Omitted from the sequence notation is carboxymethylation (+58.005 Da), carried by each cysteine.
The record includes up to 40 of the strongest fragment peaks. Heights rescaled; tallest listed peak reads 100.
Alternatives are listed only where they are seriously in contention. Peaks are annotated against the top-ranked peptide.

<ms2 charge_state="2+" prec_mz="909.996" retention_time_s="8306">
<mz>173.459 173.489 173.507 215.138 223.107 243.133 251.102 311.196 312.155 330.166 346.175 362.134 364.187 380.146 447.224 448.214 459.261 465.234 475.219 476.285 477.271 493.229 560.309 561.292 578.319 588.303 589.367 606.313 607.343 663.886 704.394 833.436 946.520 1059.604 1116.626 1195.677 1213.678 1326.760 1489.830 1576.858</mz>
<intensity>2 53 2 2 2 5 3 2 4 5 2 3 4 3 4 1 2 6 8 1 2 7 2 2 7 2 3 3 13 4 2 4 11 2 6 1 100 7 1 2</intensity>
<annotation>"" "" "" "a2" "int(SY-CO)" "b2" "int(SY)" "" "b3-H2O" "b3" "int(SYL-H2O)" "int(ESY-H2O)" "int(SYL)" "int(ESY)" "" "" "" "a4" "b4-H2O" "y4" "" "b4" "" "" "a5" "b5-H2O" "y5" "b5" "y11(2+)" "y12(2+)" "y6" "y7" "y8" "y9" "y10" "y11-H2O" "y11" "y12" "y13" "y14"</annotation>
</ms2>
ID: LESYLPGILEDITSIR - 99%
Calculated monoisotopic mass: 1817.9775 Da; Share of listed intensity explained: 76%; Bond coverage: 11 of 15; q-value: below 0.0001

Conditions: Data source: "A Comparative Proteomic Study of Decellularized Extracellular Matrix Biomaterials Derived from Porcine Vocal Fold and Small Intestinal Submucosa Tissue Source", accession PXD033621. The sample under study is from Sus scrofa. Sample conditions: material: vocal fold; treatment: decellularized. Digestion of the proteins employed trypsin. Measurements were performed with Orbitrap Fusion as the instrument.